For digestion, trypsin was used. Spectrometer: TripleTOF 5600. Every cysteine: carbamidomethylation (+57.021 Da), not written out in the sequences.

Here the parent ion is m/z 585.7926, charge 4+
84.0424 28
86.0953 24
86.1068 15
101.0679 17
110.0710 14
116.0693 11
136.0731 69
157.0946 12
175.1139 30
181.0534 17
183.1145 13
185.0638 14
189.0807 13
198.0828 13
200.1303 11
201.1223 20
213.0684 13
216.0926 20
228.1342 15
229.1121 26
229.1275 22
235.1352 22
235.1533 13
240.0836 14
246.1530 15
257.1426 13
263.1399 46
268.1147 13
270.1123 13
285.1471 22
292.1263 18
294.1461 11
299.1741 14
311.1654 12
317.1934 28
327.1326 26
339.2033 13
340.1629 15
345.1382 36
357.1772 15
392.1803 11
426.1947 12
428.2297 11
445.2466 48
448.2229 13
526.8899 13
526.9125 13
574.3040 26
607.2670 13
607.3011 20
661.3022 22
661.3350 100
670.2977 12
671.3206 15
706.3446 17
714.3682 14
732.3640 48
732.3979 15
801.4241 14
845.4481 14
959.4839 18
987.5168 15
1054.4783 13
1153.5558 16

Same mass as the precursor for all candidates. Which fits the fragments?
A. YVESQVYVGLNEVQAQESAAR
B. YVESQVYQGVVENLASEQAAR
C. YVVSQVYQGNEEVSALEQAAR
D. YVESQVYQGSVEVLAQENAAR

B
Series b and y, matched ions: 9 for A, 14 for B, 6 for C and 7 for D.

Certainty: almost certain, 99%
Fragment annotation: 246.1530 is y2; 317.1934 is y3; 445.2466 is y4; 574.3040 is y5; 661.3350 is y6; 732.3640 is y7; 845.4481 is y8; 959.4839 is y9; 263.1399 is b2; 392.1803 is b3; 607.2670 is b5; 706.3446 is b6; 1054.4783 is b9; 1153.5558 is b10; 229.1275 is y2-NH3; 428.2297 is y4-NH3; 228.1342 is QV internal; 299.1741 is NLA internal; 327.1326 is ESQ-H2O internal; 345.1382 is ESQ internal; 357.1772 is ENL internal; 448.2229 is VYQG internal; 86.0953 is Imm-L/I; 136.0731 is Imm-Y